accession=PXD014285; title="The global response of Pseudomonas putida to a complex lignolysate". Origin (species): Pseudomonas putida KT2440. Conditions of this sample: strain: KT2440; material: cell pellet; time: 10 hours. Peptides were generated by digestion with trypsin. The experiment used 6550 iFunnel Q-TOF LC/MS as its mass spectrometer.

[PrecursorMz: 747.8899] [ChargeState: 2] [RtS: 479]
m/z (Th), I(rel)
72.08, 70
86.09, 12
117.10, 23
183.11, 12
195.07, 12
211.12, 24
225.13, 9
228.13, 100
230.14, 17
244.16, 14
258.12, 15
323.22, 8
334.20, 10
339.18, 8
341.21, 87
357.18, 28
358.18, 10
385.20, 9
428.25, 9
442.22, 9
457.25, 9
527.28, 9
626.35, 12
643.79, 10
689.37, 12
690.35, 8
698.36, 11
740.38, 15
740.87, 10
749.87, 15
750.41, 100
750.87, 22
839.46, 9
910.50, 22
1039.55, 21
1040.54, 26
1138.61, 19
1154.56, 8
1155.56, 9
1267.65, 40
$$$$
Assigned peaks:
m/z 244.16: y2
m/z 341.21: y3
m/z 527.28: y5
m/z 626.35: y6
m/z 839.46: y8
m/z 910.50: y9
m/z 1138.61: y11
m/z 1267.65: y12
m/z 698.36: y13^2+
m/z 228.13: b2
m/z 357.18: b3
m/z 1039.55: b10
m/z 1154.56: b11
m/z 72.08: imm V
m/z 1155.56: b11 isotope
Match: VQEVEANVVADPPK
Probability correct: 0.99
Elemental formula: C65H107N17O23 | Theoretical neutral mass: 1493.7726 Da | Error: -4.9 ppm | Share of listed intensity explained: 53% | Backbone bonds with an ion: 10 of 13 | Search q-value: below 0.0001 | Observed mass: 1493.765 Da | Order taken from the database: V4-E5, N7-V8, P13-K14